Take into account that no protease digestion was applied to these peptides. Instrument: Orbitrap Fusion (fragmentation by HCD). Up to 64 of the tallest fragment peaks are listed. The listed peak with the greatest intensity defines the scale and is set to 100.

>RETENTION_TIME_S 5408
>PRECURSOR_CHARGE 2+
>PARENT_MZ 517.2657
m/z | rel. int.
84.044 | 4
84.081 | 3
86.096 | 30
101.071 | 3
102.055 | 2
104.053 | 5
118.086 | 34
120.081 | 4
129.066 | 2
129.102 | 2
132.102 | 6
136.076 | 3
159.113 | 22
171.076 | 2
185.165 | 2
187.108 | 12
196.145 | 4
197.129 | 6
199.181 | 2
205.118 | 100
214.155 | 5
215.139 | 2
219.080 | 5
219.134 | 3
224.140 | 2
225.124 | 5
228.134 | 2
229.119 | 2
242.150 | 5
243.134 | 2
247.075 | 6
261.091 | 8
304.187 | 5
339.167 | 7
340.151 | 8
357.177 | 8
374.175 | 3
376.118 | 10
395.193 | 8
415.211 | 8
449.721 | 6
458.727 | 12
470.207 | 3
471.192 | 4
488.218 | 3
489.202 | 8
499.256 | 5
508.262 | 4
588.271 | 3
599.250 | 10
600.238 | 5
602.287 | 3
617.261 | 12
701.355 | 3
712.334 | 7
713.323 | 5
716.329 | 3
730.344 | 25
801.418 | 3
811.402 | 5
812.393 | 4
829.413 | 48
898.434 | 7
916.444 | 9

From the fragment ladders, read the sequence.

The uncharged mass of the precursor at m/z 517.2657 (2+) is 1032.517 Da.

Series: y; read from: C-terminus; start: water plus a proton (19.018):
y1 118.086: +99.068 = V
y2 205.118: +87.032 = S
y3 304.187: +99.069 = V
Between the last y ion and the whole peptide (MH+): 729.34 = an unread stretch

b series, N-terminal residue first, counted from a proton (1.007):
b2 242.150: +241.143 = tentatively L/I + Q, order unknown
b3 357.177: +115.027 = D
b4 488.218: +131.041 = M
b5 617.261: +129.043 = E
b6 730.344: +113.083 = L/I
b7 829.413: +99.069 = V
b8 916.444: +87.031 = S
MH+ minus water minus the last b ion: 99.07 = V

The steps fix [gap 241.143]DMELVSV, where a mass stands for residues that they leave open. L stands for leucine or isoleucine, which have the same mass.

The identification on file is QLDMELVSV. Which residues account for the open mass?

QL accounts for the 241.143 gap (calc. 241.143).
Calculated mass 1032.516 Da; observed 1032.517 Da.

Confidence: 99%
Matched peaks:
immonium E-H2O: 84.044
immonium L/I: 86.096
a1: 101.071
immonium E: 102.055
immonium M: 104.053
y1: 118.086
y2-H2O: 187.108
y2: 205.118
a2: 214.155
internal EL-CO: 215.139
internal DM-CO: 219.080
b2-H2O: 224.140
b2-NH3: 225.124
internal LD: 229.119
b2: 242.150
internal EL: 243.134
internal DM: 247.075
internal ME: 261.091
y3: 304.187
b3-H2O: 339.167
b3-NH3: 340.151
b3: 357.177
internal MEL: 374.175
internal DME: 376.118
b4-H2O: 470.207
b4-NH3: 471.192
b4: 488.218
internal LDME: 489.202
precursor-H2O++: 508.262
b5-H2O: 599.250
b5-NH3: 600.238
b5: 617.261
b6-H2O: 712.334
b6-NH3: 713.323
b6: 730.344
a7: 801.418
b7-H2O: 811.402
b7-NH3: 812.393
b7: 829.413
b8-H2O: 898.434
b8: 916.444